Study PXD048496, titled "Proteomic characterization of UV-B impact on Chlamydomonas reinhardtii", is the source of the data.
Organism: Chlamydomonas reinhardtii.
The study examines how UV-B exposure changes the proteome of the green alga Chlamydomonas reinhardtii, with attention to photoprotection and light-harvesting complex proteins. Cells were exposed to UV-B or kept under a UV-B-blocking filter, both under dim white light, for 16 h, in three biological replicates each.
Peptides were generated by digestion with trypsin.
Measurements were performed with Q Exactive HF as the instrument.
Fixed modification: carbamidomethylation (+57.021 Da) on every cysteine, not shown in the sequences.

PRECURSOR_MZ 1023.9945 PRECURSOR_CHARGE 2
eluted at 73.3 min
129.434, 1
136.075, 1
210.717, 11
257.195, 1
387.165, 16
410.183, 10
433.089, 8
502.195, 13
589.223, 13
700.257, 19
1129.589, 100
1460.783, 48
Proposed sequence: [-17.0265]-QFQDSESLYYFAVNKPK [0.90]
Modified residues: cyclisation to pyroglutamate on the N-terminus
Formula: C96H135N21O29
Precursor mass error: +0.5 ppm
Cleavages seen: 4 of 16
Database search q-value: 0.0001
Protein match: RNA-binding S4 domain-containing protein (CHLRE_02g095121v5, A0A2K3E1S1)
Observed mass: 2045.974 Da
Assigned peaks: Imm-Y at 136.075 | b3 at 387.165 | b4 at 502.195 | b5 at 589.223 | b6-H2O at 700.257 | y9 at 1129.589